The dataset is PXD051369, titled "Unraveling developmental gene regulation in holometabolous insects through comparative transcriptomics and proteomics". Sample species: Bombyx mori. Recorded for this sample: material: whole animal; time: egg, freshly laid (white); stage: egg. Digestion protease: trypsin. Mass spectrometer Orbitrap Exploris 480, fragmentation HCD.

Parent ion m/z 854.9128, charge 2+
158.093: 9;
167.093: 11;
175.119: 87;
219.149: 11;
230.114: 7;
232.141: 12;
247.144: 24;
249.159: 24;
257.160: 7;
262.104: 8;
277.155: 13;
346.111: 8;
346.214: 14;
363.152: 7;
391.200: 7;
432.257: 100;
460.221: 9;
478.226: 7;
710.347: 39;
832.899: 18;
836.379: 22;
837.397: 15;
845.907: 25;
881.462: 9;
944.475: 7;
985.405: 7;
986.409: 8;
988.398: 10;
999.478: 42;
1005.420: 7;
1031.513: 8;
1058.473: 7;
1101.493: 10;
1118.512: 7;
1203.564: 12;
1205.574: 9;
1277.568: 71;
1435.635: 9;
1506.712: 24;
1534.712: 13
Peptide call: LYNSILTGDYDSAVR with a sodium ion in place of a proton (+21.982 Da) (unlocalised)
Match confidence: good
Observed mass: 1707.811 Da
Fragment matches: 175.12 [y1], 432.26 [y4], 710.35 [y6], 1005.42 [y9], 1118.51 [y10], 277.16 [b2], 391.20 [b3], 478.23 [b4], 999.48 [b9], 1277.57 [b11], 1435.64 [b13], 1534.71 [b14], 158.09 [y1-NH3], 257.16 [y2-NH3], 988.40 [y9-NH3], 1101.49 [y10-NH3], 460.22 [b4-H2O], 249.16 [a2], 1506.71 [a14], 845.91 [precursor-H2O(2+)]